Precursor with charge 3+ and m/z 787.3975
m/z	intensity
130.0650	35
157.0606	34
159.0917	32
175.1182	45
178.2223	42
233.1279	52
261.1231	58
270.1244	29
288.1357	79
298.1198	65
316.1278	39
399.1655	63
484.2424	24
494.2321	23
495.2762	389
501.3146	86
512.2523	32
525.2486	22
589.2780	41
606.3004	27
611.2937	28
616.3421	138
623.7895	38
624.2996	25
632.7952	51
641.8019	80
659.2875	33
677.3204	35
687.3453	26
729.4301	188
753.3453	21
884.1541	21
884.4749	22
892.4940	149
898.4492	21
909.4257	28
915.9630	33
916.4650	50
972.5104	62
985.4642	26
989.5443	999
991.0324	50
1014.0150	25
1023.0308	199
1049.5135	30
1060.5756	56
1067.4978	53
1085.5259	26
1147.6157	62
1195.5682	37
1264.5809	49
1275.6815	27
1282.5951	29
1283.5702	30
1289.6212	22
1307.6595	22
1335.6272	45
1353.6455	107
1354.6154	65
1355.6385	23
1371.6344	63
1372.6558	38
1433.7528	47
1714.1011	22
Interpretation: EWTLM[+15.9949]LHGTQSAPYIDQVVR (0.99)
Mods: oxidation on M5 | Formula: C105H162N28O32S | Cleavages seen: 13 of 19 | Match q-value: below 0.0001 | From protein: Neuroendocrine convertase 2 (Pcsk2, P21661) | Protein's organism: Mus musculus | Precursor neutral mass: 2359.171 Da
Labelled peaks:
  159.0917 immonium W
  175.1182 y1+
  233.1279 int. PY-CO
  261.1231 int. PY
  288.1357 a2+
  298.1198 b2-H2O+
  316.1278 b2+
  399.1655 b3-H2O+
  495.2762 y8++
  501.3146 y4+
  512.2523 b4-H2O+
  616.3421 y5+
  641.8019 b11-H2O++
  659.2875 b5-H2O+
  677.3204 b12-H2O++
  729.4301 y6+
  892.4940 y7+
  909.4257 b7-H2O+
  915.9630 y16++
  916.4650 y16++ isotope
  972.5104 y17++
  985.4642 b17-H2O++
  989.5443 y8+
  991.0324 y18-CH4SO++
  1014.0150 y18-H2O++
  1023.0308 y18++
  1060.5756 y9+
  1067.4978 b9-H2O+
  1085.5259 b9+
  1147.6157 y10+
  1195.5682 b10-H2O+
  1275.6815 y11+
  1282.5951 b11-H2O+
  1283.5702 b11-NH3+
  1353.6455 b12-H2O+
  1354.6154 b12-NH3+
  1371.6344 b12+
  1433.7528 y13+

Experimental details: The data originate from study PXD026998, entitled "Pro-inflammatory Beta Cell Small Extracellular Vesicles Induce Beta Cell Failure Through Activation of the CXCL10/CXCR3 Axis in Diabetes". Sample: Mus musculus. Experimental condition: strain: MIN6; material: small extracellular vesicles from beta cells; treatment: pro-inflammatory cytokines. Cleavage enzyme: trypsin. The fragmentation method was HCD, and the measurements were made on Orbitrap Fusion Lumos.